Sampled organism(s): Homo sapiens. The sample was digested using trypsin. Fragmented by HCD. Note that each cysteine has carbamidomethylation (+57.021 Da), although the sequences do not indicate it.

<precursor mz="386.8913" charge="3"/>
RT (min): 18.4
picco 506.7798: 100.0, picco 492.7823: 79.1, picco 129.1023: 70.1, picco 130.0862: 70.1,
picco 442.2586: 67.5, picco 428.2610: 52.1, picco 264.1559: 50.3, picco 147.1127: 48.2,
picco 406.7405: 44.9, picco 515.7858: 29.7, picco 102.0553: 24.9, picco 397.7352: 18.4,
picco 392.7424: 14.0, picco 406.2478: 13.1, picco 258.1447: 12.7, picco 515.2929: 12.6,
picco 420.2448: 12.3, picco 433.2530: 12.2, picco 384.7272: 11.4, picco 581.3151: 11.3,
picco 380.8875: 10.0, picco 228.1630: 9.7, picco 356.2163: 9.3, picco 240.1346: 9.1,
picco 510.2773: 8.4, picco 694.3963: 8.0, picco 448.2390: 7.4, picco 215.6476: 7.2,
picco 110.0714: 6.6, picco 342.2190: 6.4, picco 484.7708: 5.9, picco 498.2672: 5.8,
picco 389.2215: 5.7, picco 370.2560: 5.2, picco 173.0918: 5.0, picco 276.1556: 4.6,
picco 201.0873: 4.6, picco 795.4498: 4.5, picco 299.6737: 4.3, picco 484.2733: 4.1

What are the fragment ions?
y1+ +K = 147.1127, y2+ +E = 276.1556, y4+ +TA = 448.2390, b4++ = 264.1559, b5++ +A = 299.6737, b6++ +L = 356.2163, b7++ +T = 406.7405, b8++ +A = 442.2586, b9++ +E = 506.7798, y1-H2O+ = 129.1023, y1-NH3+ = 130.0862, y2-H2O+ = 258.1447, b4-NH3+ = 510.2773, b5-NH3+ = 581.3151, b6-NH3+ = 694.3963, b7-NH3+ = 795.4498, b7-H2O++ = 397.7352, b8-H2O++ = 433.2530, b9-NH3++ = 498.2672, prec-H2O+++ = 380.8875, int. TA = 173.0918, int. AE = 201.0873, imm(E) = 102.0553

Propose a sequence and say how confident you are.
RVRDALTAEK
Conf.: firm, 99%

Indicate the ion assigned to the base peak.
m/z 506.7798 is identified as b9++, representing the first 9 residues (RVRDALTAE), charge 2+.

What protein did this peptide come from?
Calcyclin-binding protein (CACYBP, Q9HB71), residues 24 to 33.

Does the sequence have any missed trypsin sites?
2, located after R1 and R3.

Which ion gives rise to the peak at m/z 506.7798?
m/z 506.7798 represents b9++, namely the first 9 residues (RVRDALTAE), charge 2+.